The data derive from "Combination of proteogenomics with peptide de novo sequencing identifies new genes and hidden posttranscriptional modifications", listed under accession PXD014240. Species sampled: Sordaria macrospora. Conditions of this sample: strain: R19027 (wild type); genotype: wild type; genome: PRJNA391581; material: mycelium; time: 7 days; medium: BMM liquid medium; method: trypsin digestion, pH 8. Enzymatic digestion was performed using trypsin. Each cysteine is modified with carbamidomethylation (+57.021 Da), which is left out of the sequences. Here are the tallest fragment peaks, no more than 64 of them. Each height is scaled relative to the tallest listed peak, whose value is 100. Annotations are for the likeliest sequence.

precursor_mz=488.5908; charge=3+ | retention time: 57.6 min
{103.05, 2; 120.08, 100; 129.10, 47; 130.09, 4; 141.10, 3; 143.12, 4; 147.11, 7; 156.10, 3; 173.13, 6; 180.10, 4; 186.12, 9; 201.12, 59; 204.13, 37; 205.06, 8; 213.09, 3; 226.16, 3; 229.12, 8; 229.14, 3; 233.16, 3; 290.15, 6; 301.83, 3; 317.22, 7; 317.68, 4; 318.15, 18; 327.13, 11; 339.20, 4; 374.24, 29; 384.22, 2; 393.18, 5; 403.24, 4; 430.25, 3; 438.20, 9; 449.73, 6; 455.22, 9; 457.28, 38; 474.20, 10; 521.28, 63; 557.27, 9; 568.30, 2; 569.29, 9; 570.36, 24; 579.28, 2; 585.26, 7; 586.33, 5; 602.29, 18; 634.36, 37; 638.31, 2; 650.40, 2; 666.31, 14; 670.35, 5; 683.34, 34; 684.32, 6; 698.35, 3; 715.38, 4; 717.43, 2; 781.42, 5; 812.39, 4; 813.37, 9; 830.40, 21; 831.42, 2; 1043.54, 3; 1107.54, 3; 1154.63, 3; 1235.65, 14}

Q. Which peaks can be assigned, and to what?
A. 147.11 = y1 | 204.13 = y2 | 317.22 = y3 | 374.24 = y4 | 521.28 = y5 | 634.36 = y6 | 317.68 = y6^2 | 1235.65 = y11 | 229.12 = b2 | 569.29 = b5 | 683.34 = b6 | 830.40 = b7 | 129.10 = y1-H2O | 130.09 = y1-NH3 | 186.12 = y2-H2O | 457.28 = y5-CH4SO | 570.36 = y6-CH4SO | 717.43 = y7-CH4SO | 1043.54 = y10-CH4SO | 339.20 = b3-H2O | 666.31 = b6-NH3 | 812.39 = b7-H2O | 813.37 = b7-NH3 | 201.12 = a2 | 205.06 = internal M[+15.9949]G | 213.09 = internal PD | 226.16 = internal KP | 318.15 = internal LM[+15.9949]G | 327.13 = internal PDN | 455.22 = internal KPDN | 474.20 = internal PDNF | 120.08 = immonium F

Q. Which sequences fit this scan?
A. DIKPDNFLM[+15.9949]GIGK - very strong

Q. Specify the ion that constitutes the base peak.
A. The peak at m/z 120.08 is immonium F: the immonium ion of phenylalanine.

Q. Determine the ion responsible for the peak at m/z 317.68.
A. Peak m/z 317.68 -> y6^2: the last 6 residues (LMGIGK), charge 2+.